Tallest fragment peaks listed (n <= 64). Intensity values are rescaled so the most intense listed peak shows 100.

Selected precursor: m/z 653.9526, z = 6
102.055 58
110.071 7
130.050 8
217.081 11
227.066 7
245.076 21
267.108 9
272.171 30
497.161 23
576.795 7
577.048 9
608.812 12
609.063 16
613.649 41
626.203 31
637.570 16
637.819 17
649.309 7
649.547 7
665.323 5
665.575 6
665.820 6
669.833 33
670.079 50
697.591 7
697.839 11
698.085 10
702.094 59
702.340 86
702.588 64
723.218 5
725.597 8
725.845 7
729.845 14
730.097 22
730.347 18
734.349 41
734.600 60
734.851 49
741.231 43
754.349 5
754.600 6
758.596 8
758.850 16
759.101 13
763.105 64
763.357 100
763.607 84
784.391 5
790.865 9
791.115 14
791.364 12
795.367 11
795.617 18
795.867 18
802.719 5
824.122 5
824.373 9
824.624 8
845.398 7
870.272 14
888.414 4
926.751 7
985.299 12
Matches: {"HEDDEDEDEEEDQPRPDHPPQRPSRPEQQEPR": "90%"}
Mods: none; Molecular formula: C158H236N52O66; Precursor error: +0.3 ppm; Bond coverage: 8 of 31
Fragment assignments:
- imm E, 102.055
- imm H, 110.071
- b2, 267.108
- y2, 272.171
- b4, 497.161
- y15 3+, 613.649
- b5, 626.203
- b6-H2O, 723.218
- b6, 741.231
- b7, 870.272
- b8, 985.299

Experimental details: Recorded for this sample: material: tempeh; extract: SDS lysate, S-Trap tryptic peptides. The protein sample was treated with trypsin for digestion. Recorded with HCD fragmentation (instrument: Orbitrap Exploris 480).